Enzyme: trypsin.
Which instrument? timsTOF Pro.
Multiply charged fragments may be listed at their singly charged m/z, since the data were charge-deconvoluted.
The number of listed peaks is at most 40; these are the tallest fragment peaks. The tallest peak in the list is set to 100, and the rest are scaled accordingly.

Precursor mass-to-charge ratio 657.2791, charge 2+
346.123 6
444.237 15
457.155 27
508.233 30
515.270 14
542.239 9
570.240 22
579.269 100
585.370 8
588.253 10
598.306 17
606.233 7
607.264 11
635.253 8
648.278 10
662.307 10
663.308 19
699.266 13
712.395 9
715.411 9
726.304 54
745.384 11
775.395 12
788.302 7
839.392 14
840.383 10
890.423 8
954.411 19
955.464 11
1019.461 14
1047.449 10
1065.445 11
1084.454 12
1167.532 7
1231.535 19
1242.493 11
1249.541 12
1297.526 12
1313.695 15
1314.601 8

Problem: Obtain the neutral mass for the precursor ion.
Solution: 1312.544 Da, calculated as (m/z − 1.00728) × 2.

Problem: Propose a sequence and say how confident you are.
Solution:
- ETEDLM[Oxidation]AWM[Oxidation]R (prob. 99%)

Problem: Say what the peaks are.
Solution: 346.123 = internal TED; 444.237 = y3-64; 457.155 = b4-18; 508.233 = y3; 515.270 = y4-64; 542.239 = y8^2+; 570.240 = b5-18; 579.269 = y4; 588.253 = b5; 648.278 = p-18^2+; 662.307 = y5-64; 726.304 = y5; 775.395 = y6-64; 788.302 = b7-18; 839.392 = y6; 890.423 = y7-64; 954.411 = y7; 1019.461 = y8-64; 1065.445 = y8-18